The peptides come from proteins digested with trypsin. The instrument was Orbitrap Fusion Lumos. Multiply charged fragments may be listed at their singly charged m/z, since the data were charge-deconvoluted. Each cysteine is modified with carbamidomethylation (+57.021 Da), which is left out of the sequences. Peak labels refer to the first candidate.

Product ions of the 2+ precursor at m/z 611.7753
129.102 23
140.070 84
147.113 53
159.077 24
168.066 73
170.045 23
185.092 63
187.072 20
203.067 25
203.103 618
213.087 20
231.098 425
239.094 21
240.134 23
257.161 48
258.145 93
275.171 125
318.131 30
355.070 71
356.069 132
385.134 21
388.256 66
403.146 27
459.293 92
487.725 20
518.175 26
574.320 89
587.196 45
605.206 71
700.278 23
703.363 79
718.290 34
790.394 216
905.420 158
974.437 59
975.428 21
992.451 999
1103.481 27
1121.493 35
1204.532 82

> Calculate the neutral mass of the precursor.
1221.536 Da, obtained as 2 × (m/z − 1.00728).

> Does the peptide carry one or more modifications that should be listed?
No, nothing to report.

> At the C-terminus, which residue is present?
Lysine (K)

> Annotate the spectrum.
{"147.113": "y1", "275.171": "y2", "388.256": "y3", "459.293": "y4", "574.320": "y5", "703.363": "y6", "790.394": "y7", "905.420": "y8", "992.451": "y9", "1121.493": "y10", "231.098": "b2", "318.131": "b3", "129.102": "y1-18", "257.161": "y2-18", "258.145": "y2-17", "974.437": "y9-18", "975.428": "y9-17", "487.725": "y9-18^2+", "1103.481": "y10-18", "213.087": "b2-18", "203.103": "a2", "159.077": "internal-DA-28", "187.072": "internal-DA", "203.067": "internal-SD", "403.146": "internal-SEDA"}

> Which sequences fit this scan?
{"TESDSEDAIQK": "confident, 99%"}